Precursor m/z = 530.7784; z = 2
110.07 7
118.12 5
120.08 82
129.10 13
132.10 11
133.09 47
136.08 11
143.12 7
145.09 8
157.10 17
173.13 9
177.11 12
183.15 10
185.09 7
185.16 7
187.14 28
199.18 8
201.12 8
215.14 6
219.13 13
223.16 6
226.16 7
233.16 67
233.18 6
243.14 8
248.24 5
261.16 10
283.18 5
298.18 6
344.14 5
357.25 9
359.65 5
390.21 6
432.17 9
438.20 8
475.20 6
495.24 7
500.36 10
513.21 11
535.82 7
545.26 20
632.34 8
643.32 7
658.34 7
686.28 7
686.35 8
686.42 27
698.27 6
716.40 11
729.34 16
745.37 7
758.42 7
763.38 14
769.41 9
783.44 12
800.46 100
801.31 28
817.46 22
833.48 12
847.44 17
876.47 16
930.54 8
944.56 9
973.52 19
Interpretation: SPLMYHISL (0.99)
Monoisotopic mass: 1059.5423 Da
Error: -0.1 ppm
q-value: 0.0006
Source protein: Inositol 1,4,5-trisphosphate-gated calcium channel ITPR3 (ITPR3, Q14573)
Location: 1360-1368
Organism: Homo sapiens
Residues the ladder does not order: Y5-H6
Ion assignments: 132.10 is y1+; 219.13 is y2+; 632.34 is y5+; 763.38 is y6+; 876.47 is y7+; 973.52 is y8+; 185.09 is b2+; 298.18 is b3+; 729.34 is b6+; 201.12 is y2-H2O+; 745.37 is y6-H2O+; 157.10 is a2+; 110.07 is immonium H; 136.08 is immonium Y

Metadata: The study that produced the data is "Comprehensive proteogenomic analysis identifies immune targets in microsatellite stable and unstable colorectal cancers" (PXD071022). The material is from Homo sapiens. Experimental condition: material: primary tumor tissue (rectum); clinical group: rectum adenocarcinoma; extract: HLA class I peptides (W6/32 immunoprecipitation). The peptides were measured without protease digestion. The instrument used was Orbitrap Ascend.